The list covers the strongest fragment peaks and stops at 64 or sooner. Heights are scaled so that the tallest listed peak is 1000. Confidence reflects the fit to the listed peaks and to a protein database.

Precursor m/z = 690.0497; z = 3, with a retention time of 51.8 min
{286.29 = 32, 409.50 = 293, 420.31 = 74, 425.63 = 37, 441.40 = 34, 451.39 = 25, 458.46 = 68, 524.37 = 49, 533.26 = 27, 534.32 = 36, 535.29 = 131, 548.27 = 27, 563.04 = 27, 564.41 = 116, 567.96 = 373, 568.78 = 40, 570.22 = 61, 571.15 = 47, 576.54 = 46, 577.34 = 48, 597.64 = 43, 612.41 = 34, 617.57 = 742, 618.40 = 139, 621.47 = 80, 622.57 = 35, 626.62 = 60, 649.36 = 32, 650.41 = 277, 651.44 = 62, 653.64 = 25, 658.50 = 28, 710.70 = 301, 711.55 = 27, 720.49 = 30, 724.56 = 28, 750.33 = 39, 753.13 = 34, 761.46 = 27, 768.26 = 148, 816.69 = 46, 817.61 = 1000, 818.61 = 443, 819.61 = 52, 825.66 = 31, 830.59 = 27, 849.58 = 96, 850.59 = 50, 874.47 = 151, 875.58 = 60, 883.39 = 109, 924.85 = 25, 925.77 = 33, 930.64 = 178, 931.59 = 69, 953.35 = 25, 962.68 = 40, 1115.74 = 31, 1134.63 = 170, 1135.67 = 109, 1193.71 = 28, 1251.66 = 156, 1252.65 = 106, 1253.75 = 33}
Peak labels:
  451.39 y1 +K(+304.21)
  564.41 y2 +P(+15.99)
  621.47 y3 +G
  720.49 y4 +V
  817.61 y5 +P
  409.50 y5 2+
  710.70 y11 2+
  768.26 y12 2+ +D
  534.32 b3 +(+304.21)-SAA
  649.36 b4 +D
  849.58 b6 +SI
  1251.66 b10
  724.56 b12 2+ +PV
  753.13 b13 2+ +G
  1115.74 y8-NH3
  524.37 b8-H2O 2+
  1134.63 b9-H2O
  567.96 b9-H2O 2+
  617.57 b10-H2O 2+
  622.57 y3 13C
  818.61 y5 13C
  850.59 b6 13C
  1135.67 b9-H2O 13C
  1252.65 b10 13C
Best candidate: (+304.21)-SAADSISESVPVGP(+15.99)K(+304.21) (prob. 0.75)
Measured neutral mass: 2067.127 Da

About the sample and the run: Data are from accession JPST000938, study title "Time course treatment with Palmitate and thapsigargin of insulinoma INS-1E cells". The sample under study is from Rattus rattus. Digestion enzyme: trypsin. Instrument and fragmentation method: LTQ Orbitrap Velos, CID. Fragment m/z values are accurate only to about 0.5.